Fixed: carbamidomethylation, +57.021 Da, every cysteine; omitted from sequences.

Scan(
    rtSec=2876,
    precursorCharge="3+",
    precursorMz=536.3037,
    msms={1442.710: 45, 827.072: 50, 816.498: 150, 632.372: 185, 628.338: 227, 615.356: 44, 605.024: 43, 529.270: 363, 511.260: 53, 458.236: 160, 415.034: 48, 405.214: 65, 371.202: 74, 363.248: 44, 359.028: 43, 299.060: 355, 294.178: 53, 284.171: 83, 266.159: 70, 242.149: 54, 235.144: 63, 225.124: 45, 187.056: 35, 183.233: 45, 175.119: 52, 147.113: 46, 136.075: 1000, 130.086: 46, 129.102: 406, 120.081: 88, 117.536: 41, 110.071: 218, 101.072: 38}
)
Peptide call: KVIQYLAYVASSHK
Confidence: 0.99
Next best: -
Mods: none
Monoisotopic mass: 1605.8879 Da
Intensity explained: 76%
Backbone bonds with an ion: 8 of 13
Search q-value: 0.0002
Taxon: Homo sapiens
Measured neutral mass: 1605.889 Da
Ions assigned:
ion	m/z
y1	147.11
y2	284.17
y3	371.20
y4	458.24
y5	529.27
y6	628.34
b5	632.37
b7	816.50
y1-H2O	129.10
y1-NH3	130.09
y2-H2O	266.16
y5-H2O	511.26
b5-NH3	615.36
internal IQ	242.15
internal IQY	405.21
imm(Q)	101.07
imm(H)	110.07
imm(Y)	136.08

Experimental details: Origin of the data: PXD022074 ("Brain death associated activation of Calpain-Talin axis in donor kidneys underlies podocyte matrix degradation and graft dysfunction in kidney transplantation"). Sample species: Homo sapiens. Recorded for this sample: run type: fraction series; material: kidney cortex biopsy, pooled; fraction: gel slice 04. Enzymatic digestion was performed using trypsin. The experiment used Q Exactive HF as its mass spectrometer.